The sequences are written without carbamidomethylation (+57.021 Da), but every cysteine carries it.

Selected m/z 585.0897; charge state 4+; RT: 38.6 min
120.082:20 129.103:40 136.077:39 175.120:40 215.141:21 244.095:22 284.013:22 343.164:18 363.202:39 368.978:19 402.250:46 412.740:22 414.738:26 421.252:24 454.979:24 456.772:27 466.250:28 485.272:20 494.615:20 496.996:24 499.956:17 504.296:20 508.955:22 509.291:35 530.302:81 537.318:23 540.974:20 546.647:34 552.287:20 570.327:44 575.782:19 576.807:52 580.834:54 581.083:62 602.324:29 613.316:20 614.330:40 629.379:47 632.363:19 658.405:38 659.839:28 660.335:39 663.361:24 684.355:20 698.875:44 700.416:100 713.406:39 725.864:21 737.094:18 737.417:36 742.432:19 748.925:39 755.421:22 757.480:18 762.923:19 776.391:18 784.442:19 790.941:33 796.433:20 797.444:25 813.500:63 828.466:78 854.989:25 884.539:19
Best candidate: KSRLEQVAFKEHALAVQVQR, probability 99%
Formula: C103H173N33O29; Intensity explained: 47%; Backbone bonds with an ion: 11 of 19; Protein match: Cilia- and flagella-associated protein 45 (CFAP45, Q9UL16); Position in protein: 422-441
Ion assignments: 700.416 y6+, 530.302 y4+, 813.500 y7+, 581.083 precursor-NH3++++ iso1, 580.834 precursor-NH3++++, 629.379 y5+, 402.250 y3+, 570.327 b15+++, 175.120 y1+, 748.925 y13++, 363.202 b6-NH3++, 713.406 y12++, 509.291 b13+++ iso1, 546.647 b14+++, 456.772 b8++, 854.989 b15++, 421.252 b7++, 412.740 b7-NH3++, 508.955 b13+++, 485.272 b12+++, 120.082 immonium F, 742.432 b6+, 884.539 y8+, 762.923 b13++, 737.094 y19+++

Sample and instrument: The sample was prepared from Homo sapiens. Digestion of the proteins employed trypsin. Fragmentation used: HCD.